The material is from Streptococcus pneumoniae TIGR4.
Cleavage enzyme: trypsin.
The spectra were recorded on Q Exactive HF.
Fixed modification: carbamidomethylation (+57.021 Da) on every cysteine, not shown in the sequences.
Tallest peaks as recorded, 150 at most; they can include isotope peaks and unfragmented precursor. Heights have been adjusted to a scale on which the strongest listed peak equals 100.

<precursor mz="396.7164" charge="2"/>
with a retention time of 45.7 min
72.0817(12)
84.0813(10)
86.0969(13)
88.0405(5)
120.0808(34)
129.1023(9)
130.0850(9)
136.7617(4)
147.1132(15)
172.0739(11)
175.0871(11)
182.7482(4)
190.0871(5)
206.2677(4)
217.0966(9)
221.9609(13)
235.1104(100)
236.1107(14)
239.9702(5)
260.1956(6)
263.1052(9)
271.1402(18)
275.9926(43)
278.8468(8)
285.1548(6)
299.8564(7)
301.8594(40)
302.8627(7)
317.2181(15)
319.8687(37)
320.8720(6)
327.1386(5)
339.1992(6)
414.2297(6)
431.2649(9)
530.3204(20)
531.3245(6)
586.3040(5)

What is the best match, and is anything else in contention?
#1 DFVNGLK (high, 99%)

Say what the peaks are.
72.0817 immonium V, 84.0813 immonium K-17, 86.0969 immonium L/I, 88.0405 a(1), 120.0808 immonium F, 129.1023 y(1)-18, 130.0850 y(1)-17, 147.1132 y(1), 235.1104 a(2), 260.1956 y(2), 263.1052 b(2), 271.1402 int. VNG, 285.1548 int. NGL, 317.2181 y(3), 339.1992 y(6)(2+), 414.2297 y(4)-17, 431.2649 y(4), 530.3204 y(5), 531.3245 y(5) M+1

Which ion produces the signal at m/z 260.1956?
The ion y(2) accounts for m/z 260.1956: the last 2 residues (LK), charge 1+.